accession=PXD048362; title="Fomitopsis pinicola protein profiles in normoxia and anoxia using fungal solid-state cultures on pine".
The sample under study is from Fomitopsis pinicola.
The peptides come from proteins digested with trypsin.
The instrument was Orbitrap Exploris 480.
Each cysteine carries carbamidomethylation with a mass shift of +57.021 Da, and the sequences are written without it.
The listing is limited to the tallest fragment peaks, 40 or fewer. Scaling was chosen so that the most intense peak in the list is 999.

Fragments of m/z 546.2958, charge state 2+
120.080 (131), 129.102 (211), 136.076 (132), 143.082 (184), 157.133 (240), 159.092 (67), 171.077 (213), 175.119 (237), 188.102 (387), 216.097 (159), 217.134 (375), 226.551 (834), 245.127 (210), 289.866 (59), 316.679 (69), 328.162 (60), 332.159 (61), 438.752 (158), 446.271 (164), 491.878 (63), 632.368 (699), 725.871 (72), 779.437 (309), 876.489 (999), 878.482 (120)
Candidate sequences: {"NTPFSVTLGR": "99%"}
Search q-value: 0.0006; Measured neutral mass: 1090.577 Da
Marked peaks:
876.489 y8
632.368 y6
188.102 a2
217.134 int PF-CO
779.437 y7
175.119 y1
245.127 int PF
446.271 y4
216.097 b2
438.752 y8^2
120.080 imm. F
332.159 int PFS